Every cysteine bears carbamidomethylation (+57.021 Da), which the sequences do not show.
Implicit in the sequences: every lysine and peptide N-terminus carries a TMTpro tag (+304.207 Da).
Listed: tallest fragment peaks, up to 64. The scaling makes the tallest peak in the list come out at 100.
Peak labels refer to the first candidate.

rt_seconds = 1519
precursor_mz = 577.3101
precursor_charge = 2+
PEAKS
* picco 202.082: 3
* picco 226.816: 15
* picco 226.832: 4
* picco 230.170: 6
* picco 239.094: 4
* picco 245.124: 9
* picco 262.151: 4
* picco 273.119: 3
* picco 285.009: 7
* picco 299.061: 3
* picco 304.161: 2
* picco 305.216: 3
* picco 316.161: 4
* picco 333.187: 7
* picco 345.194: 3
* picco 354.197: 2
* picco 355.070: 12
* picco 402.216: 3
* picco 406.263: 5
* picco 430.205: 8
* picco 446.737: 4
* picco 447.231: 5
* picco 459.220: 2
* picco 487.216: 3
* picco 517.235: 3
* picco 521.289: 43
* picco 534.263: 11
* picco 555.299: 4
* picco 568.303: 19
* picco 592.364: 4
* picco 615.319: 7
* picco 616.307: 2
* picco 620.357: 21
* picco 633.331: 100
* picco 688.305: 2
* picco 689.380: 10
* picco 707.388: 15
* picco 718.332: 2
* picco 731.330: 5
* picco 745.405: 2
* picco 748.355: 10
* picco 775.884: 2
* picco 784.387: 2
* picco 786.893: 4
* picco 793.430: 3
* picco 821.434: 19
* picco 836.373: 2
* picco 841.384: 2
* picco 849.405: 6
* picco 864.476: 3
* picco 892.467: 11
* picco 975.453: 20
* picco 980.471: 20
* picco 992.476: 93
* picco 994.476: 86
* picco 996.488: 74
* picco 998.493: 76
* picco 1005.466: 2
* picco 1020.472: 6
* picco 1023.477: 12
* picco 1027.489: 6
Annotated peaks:
ion	m/z
y2-NH3	245.124
y2	262.151
SNA internal	273.119
whole tag	305.216
y3-NH3	316.161
y3	333.187
b1	406.263
y4-NH3	430.205
y4	447.231
y5-NH3	517.235
b2	521.289
y5	534.263
precursor-H2O 2+	568.303
a3	592.364
y6-H2O	615.319
y6-NH3	616.307
b3	620.357
y6	633.331
b4-H2O	689.380
b4	707.388
y7-NH3	731.330
y7	748.355
b5	821.434
a6	864.476
b6	892.467
Peptide matches:
1. TDVSNASR: 99%
Elemental formula: C40[13C]7H81N13[15N]2O18
Theoretical neutral mass: 1152.6060 Da
Error: -0.3 ppm
Intensity explained: 40%
Bond coverage: 6 of 7
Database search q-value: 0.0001
Protein match: Glycerol kinase (glpK, Q6MJQ2)
Measured neutral mass: 1152.606 Da
Order taken from the database: S7-R8

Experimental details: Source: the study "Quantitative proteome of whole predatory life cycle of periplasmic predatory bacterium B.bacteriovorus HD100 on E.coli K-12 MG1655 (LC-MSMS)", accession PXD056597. Species sampled: Bdellovibrio bacteriovorus HD100. Experimental condition: strain: HD100 and K-12 MG1655; material: cell pellet; genotype: wild type; medium: Ca/HEPES buffer. Proteolysis was carried out with trypsin. Mass spectrometer used: Orbitrap Fusion Lumos.